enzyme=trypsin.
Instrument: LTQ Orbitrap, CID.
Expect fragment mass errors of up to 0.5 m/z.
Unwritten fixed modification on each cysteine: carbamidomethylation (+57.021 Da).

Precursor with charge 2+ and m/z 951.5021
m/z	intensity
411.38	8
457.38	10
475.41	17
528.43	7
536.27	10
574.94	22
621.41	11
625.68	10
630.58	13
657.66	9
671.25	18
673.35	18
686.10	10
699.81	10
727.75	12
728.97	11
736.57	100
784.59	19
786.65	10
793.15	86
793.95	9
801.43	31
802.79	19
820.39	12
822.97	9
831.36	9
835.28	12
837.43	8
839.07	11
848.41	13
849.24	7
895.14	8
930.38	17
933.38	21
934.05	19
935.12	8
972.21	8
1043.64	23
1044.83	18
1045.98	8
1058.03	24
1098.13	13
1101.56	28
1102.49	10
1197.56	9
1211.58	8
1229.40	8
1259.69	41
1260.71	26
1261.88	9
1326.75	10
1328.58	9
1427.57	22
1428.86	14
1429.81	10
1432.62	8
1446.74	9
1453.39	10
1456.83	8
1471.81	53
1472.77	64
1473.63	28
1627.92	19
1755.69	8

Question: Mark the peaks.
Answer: 475.41 = y4, 673.35 = y6 +VV, 801.43 = y7 +K, 930.38 = y8 +E, 1043.64 = y9 +L, 1259.69 = y11 +SE, 630.58 = y11 2+, 1471.81 = y13 +PD, 736.57 = y13 2+, 793.15 = y14 2+ +L, 528.43 = b5, 972.21 = b9, 1101.56 = b10 +E, 1229.40 = b11 +K, 1328.58 = b12 +V, 1427.57 = b13 +V, 1627.92 = b15 +SL, 1755.69 = b16 +Q, 1211.58 = b11-H2O, 831.36 = a8, 1044.83 = y9 isotope, 1102.49 = b10 isotope, 1260.71 = y11 isotope

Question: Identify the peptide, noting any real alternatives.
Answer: GMELPDSELEKVVSLQK (99%)